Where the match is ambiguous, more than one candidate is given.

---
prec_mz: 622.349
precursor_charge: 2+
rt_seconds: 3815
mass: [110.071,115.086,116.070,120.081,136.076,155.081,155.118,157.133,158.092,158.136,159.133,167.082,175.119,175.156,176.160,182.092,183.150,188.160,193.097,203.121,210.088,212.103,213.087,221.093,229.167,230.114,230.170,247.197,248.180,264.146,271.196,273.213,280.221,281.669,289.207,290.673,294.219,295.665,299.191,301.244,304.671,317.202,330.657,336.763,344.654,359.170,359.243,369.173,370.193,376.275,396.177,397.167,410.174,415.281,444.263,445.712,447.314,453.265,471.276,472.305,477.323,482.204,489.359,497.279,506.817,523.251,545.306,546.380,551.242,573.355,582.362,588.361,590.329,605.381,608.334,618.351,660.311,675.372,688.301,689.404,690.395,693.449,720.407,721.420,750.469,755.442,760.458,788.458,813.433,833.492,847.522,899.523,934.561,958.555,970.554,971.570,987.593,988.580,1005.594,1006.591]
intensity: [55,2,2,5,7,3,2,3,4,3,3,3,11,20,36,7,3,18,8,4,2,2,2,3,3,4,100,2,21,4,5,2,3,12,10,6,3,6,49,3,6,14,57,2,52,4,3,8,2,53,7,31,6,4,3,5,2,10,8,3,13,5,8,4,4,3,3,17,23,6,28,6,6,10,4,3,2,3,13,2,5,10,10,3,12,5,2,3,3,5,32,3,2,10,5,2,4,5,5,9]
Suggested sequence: [TMT6plex]-S[Phospho]PGFGIK[TMT6plex], probability 99%
Formula: C49[13C]8H93N10[15N]2O16P
Calculated mass: 1242.6779 Da
Intensity explained: 31%
Protein's organism: Homo sapiens
Observed mass: 1242.683 Da
Order not shown by the fragments: none
Explained peaks: tag ion (230.170), y1 (376.275), y6 (847.522), b1 (397.167), b3 (551.242), y3 (546.380), y5 (750.469), y4 (693.449), b3-H3PO4 (453.265), y2 (489.359), a1 (369.173), prec-H3PO4 2+ (573.355), F immonium (120.081), PGFG internal (359.170), a3 (523.251)

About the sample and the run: Biological source: Homo sapiens. Four biliary tract cancer cell lines were treated with the LAT1-specific inhibitor JPH203 to examine changes in protein expression and phosphorylation signalling. Treated and control samples of each cell line were labelled with tandem mass tags and analysed as whole proteome and as IMAC-enriched phosphoproteome, each labelled set split into several fractions. Recorded for this sample: strain: KKU-213; material: biliary tract cancer cells; extract: IMAC phosphopeptide enrichment. The proteins underwent trypsin digestion. Acquisition instrument: Q Exactive.